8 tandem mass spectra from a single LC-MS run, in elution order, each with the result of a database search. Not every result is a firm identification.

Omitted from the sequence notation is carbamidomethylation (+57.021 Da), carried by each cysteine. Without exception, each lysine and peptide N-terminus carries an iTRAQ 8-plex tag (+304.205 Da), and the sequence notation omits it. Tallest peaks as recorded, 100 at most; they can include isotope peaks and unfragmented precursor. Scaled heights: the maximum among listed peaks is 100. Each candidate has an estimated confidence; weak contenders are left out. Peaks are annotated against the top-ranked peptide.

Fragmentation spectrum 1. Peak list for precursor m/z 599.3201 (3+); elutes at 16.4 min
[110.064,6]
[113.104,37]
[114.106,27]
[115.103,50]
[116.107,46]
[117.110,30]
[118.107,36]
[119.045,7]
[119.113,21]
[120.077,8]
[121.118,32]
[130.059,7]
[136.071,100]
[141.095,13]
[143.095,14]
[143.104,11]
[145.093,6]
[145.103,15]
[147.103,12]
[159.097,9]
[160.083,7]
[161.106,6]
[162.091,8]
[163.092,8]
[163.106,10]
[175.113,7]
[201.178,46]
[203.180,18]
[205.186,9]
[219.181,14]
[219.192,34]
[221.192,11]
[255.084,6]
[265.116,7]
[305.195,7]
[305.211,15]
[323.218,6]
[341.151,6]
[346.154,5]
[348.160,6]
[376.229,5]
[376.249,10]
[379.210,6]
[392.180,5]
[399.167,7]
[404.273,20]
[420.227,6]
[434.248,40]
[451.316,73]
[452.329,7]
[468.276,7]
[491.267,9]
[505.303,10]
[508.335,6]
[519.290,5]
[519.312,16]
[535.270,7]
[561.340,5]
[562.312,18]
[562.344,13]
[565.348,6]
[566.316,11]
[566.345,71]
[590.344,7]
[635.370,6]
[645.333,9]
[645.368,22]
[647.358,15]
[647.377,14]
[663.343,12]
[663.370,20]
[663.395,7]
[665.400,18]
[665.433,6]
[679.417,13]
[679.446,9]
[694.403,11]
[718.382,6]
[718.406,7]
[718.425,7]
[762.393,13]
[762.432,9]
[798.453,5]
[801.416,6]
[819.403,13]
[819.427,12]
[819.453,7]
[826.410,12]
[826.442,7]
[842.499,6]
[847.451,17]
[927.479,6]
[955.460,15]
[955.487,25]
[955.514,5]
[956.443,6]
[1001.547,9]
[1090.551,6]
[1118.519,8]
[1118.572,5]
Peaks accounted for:
mz,ion
451.316,y1
694.403,y3
404.273,b1
519.312,b2
590.344,b3
647.358,b4
762.393,b5
819.403,b6
801.416,b6-H2O
562.344,a3
305.211,cleaved tag
113.104,reporter ion
114.106,reporter ion
115.103,reporter ion
116.107,reporter ion
117.110,reporter ion
118.107,reporter ion
119.113,reporter ion
121.118,reporter ion
Proposed sequence: VDAGDGPWDQK (85%)
Monoisotopic mass: 1794.9362 Da | Neutral mass: 1794.938 Da

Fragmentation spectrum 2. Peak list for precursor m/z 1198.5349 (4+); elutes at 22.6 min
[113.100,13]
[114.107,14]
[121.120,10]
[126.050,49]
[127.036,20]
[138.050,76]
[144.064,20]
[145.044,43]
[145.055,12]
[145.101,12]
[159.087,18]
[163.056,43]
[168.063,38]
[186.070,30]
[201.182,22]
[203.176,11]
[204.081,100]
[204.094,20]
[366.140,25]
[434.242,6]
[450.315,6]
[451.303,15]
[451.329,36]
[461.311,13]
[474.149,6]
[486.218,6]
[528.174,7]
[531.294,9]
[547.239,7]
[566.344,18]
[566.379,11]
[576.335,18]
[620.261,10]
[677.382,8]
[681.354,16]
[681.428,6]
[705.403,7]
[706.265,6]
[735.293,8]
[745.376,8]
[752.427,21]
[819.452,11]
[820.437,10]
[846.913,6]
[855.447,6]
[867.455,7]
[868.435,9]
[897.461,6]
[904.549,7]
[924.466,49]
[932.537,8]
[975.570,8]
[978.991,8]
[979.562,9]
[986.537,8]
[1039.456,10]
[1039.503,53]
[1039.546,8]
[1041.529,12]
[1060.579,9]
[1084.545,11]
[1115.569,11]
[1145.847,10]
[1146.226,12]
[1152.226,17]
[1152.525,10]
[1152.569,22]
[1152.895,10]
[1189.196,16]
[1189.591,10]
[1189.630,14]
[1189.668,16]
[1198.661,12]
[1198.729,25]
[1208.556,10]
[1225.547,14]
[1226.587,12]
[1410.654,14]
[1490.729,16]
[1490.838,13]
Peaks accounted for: -
Proposed sequence: no confident match
Neutral mass: 4790.110 Da

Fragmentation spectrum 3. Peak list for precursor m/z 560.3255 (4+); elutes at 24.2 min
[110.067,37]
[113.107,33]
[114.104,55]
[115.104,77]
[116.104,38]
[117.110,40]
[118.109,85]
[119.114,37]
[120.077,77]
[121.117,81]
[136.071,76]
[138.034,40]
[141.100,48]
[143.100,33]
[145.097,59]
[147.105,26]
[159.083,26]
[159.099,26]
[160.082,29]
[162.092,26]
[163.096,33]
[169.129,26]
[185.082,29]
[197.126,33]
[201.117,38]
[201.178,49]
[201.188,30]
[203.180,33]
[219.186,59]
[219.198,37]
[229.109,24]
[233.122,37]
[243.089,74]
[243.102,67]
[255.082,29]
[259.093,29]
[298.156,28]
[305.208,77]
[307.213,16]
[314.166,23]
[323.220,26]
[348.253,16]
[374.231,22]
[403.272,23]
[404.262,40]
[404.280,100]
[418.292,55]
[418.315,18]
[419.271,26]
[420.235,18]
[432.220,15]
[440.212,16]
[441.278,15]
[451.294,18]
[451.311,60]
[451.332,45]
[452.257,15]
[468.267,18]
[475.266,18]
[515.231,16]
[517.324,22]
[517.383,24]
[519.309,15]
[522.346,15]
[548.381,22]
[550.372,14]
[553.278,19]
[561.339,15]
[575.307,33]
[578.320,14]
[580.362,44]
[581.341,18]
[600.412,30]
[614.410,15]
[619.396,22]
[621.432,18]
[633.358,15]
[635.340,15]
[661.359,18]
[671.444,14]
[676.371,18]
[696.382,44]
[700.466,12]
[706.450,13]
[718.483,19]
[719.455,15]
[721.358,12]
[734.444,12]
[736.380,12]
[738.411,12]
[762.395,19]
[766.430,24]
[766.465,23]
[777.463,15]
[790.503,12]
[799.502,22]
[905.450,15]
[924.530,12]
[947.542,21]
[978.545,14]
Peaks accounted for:
mz,ion
451.311,y1
522.346,y2
619.396,y3
706.450,y4
404.280,b1
600.412,b3
671.444,b4
799.502,b5
113.107,reporter ion
114.104,reporter ion
115.104,reporter ion
116.104,reporter ion
117.110,reporter ion
118.109,reporter ion
119.114,reporter ion
121.117,reporter ion
Proposed sequence: VPVAQPPYTFQSPAK (75%)
Neutral mass: 2237.273 Da

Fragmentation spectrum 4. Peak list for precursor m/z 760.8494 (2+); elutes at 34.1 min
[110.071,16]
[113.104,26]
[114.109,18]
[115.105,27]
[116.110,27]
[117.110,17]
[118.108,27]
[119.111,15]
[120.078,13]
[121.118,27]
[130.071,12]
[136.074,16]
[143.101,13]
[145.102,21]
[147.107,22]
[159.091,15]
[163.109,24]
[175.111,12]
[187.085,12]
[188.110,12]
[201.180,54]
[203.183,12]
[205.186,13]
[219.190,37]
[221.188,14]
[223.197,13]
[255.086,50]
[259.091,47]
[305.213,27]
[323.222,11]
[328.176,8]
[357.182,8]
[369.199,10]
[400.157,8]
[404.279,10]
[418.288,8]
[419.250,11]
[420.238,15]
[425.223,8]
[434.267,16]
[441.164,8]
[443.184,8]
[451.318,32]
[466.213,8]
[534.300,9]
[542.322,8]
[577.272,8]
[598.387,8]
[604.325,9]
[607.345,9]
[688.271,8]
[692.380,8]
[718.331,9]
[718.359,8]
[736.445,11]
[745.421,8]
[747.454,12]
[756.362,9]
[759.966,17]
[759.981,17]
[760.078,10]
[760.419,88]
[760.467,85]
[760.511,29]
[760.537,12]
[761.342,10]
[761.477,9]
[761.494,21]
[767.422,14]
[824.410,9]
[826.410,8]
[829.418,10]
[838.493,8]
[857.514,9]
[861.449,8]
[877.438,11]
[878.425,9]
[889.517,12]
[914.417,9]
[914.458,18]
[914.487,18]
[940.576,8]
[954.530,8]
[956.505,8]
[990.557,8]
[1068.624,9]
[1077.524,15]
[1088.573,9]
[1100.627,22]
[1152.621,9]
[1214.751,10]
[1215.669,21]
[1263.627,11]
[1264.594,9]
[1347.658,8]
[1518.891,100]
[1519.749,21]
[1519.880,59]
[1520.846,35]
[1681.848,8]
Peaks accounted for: -
Proposed sequence: no confident match
Neutral mass: 1519.684 Da

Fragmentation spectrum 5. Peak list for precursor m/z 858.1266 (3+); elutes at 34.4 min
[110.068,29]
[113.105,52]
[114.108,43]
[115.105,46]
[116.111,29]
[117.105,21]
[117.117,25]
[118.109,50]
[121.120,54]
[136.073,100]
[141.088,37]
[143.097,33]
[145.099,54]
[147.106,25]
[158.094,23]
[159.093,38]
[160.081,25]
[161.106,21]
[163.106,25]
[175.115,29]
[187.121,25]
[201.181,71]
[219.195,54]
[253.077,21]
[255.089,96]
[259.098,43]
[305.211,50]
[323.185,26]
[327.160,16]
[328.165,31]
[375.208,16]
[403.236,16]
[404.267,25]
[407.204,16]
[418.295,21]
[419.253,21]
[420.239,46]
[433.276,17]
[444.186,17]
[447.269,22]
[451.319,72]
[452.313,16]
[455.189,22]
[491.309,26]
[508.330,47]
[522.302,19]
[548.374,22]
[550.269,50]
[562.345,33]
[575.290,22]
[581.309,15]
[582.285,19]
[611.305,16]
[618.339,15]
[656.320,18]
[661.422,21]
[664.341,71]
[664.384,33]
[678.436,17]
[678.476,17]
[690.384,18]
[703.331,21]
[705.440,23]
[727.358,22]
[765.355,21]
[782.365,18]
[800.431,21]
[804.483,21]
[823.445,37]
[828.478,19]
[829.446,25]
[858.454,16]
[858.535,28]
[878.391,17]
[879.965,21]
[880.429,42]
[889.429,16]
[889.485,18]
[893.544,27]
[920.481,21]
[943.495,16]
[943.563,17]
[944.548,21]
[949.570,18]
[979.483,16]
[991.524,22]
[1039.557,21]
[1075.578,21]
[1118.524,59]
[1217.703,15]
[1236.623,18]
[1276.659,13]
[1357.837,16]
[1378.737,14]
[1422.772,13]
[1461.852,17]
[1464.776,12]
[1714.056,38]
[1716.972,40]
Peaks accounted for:
mz,ion
451.319,y1
508.330,y2
678.436,y4
893.544,y6
447.269,y6++
419.253,b1
664.341,b3
1118.524,b7
491.309,y2-NH3
661.422,y4-NH3
522.302,a2
455.189,internal PQND
136.073,imm Y
305.211,cleaved tag
113.105,reporter ion
114.108,reporter ion
115.105,reporter ion
116.111,reporter ion
117.105,reporter ion
117.117,reporter ion
118.109,reporter ion
121.120,reporter ion
Proposed sequence: NMNPQNDYLSVVSQGIGK (70%)
Neutral mass: 2571.358 Da

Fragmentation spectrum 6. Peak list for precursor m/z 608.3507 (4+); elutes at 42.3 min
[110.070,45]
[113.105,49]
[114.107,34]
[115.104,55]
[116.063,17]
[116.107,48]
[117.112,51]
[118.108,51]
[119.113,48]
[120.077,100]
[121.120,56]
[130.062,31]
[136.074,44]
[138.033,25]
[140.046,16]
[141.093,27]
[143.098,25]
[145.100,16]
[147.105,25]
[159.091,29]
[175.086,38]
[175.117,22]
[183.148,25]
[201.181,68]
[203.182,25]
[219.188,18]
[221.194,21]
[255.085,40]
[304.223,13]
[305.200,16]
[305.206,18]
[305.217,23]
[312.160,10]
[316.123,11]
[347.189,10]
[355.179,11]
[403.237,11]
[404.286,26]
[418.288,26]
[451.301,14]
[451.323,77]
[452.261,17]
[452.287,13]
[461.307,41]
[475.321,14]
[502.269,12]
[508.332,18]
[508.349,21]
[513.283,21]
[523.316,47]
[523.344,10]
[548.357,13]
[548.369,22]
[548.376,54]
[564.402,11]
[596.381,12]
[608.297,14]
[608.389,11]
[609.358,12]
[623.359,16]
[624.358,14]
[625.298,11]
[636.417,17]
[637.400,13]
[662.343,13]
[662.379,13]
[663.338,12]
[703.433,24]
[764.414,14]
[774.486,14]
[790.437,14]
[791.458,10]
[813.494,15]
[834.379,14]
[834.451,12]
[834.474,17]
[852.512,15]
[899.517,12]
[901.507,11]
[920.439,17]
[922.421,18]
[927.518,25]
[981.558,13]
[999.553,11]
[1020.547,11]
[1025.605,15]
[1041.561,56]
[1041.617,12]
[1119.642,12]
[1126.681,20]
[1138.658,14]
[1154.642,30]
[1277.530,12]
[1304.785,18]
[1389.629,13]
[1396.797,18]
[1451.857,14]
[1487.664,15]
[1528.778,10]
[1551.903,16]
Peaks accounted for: -
Proposed sequence: no peptide assigned
Neutral mass: 2429.374 Da

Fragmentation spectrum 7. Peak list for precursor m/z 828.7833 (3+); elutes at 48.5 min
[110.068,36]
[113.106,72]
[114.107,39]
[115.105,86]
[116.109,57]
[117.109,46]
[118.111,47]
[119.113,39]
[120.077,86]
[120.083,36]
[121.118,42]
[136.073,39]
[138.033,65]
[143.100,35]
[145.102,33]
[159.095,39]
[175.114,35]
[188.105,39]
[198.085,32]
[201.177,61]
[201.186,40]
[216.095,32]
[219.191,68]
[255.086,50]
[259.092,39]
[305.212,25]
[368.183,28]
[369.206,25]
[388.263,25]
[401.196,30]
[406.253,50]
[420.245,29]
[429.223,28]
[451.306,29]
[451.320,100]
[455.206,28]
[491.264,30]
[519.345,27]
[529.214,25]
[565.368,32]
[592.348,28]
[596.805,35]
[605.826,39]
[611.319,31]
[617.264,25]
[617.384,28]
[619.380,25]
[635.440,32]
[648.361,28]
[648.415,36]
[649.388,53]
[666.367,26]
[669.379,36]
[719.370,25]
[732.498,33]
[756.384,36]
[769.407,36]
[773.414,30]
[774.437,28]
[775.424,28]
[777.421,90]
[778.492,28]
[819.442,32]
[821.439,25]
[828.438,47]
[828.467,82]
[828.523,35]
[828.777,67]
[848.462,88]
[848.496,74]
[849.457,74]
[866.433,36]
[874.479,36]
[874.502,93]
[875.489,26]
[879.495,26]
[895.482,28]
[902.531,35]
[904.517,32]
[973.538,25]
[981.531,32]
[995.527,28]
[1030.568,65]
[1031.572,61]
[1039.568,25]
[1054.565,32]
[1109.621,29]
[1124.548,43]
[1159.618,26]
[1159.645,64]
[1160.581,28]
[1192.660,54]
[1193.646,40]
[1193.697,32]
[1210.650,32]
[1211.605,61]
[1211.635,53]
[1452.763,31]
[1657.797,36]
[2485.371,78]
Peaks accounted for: -
Proposed sequence: unassigned
Neutral mass: 2483.328 Da

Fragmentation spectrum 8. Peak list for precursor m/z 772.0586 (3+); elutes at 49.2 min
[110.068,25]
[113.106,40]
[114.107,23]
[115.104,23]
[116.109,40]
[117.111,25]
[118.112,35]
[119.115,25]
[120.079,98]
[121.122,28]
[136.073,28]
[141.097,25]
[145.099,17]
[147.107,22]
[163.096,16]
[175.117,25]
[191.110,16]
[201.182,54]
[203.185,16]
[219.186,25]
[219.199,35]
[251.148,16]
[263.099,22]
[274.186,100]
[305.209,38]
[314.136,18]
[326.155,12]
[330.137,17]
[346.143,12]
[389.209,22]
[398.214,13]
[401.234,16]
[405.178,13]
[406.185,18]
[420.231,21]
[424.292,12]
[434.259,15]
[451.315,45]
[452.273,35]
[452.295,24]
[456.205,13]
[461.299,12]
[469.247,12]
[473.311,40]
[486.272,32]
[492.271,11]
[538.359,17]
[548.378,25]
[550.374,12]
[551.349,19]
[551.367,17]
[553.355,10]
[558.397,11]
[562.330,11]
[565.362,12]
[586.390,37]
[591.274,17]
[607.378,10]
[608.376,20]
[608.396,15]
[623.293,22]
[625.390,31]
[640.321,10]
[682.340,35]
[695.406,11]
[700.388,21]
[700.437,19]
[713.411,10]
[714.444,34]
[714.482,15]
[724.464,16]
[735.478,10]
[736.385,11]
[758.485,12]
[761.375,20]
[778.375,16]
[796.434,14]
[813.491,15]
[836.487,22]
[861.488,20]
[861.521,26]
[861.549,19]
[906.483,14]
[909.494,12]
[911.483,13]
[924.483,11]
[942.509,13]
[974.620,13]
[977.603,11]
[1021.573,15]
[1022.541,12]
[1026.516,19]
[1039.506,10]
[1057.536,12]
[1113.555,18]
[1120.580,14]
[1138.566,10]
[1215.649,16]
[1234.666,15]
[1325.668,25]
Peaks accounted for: -
Proposed sequence: no reliable match
Neutral mass: 2313.154 Da

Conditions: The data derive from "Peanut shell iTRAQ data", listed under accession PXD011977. The material is from Arachis hypogaea. Recorded for this sample: run type: fraction series; material: shell; extract: high-pH reversed-phase peptide fraction; itraq channels: mixed treatment conditions. Cleavage enzyme: trypsin. Spectra were acquired on TripleTOF 5600.